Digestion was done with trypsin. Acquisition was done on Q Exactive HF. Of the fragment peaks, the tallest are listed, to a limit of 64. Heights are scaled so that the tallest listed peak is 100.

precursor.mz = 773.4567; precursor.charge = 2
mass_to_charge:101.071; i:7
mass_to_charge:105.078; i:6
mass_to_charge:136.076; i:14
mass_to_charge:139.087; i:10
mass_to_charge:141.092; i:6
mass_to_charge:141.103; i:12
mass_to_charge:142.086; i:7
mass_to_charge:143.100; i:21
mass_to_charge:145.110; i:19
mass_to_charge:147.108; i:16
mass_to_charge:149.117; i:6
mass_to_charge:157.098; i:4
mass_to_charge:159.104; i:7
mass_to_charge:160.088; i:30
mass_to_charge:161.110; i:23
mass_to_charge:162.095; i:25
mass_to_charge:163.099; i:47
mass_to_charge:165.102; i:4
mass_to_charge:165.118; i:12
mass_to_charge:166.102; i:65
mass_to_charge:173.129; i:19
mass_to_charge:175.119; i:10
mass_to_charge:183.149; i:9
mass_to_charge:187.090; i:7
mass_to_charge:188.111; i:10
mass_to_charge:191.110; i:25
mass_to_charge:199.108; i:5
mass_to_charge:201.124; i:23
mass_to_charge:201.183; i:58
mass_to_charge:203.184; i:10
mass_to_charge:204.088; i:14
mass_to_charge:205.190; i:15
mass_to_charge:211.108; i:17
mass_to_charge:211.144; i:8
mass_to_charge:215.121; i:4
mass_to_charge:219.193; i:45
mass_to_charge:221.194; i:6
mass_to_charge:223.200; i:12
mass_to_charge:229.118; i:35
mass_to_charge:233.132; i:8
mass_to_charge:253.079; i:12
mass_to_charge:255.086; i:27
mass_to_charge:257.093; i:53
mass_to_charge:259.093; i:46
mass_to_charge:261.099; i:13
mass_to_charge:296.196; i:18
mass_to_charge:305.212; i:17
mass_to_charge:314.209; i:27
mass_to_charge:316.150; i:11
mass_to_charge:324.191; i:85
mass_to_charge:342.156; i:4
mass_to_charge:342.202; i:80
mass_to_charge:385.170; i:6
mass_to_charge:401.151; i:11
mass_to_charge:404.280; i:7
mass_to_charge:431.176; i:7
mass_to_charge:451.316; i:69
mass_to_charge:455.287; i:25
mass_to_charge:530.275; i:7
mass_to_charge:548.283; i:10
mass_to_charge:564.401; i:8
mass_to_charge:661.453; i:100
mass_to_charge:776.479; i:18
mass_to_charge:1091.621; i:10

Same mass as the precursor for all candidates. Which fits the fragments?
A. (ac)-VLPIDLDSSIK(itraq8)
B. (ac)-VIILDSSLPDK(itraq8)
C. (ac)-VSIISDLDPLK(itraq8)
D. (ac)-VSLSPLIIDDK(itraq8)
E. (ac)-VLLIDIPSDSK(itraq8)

Candidate C.

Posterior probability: 99%
Fragment annotation:
| m/z | ion |
|---|---|
| 142.09 | b1+ |
| 201.12 | a2+ |
| 211.11 | b2-H2O+ |
| 229.12 | b2+ |
| 305.21 | tag ion |
| 314.21 | a3+ |
| 316.15 | internal ISD |
| 324.19 | b3-H2O+ |
| 342.20 | b3+ |
| 431.18 | internal SDLD |
| 451.32 | y1+ |
| 455.29 | b4+ |
| 564.40 | y2+ |
| 661.45 | y3+ |
| 776.48 | y4+ |
| 1091.62 | y7+ |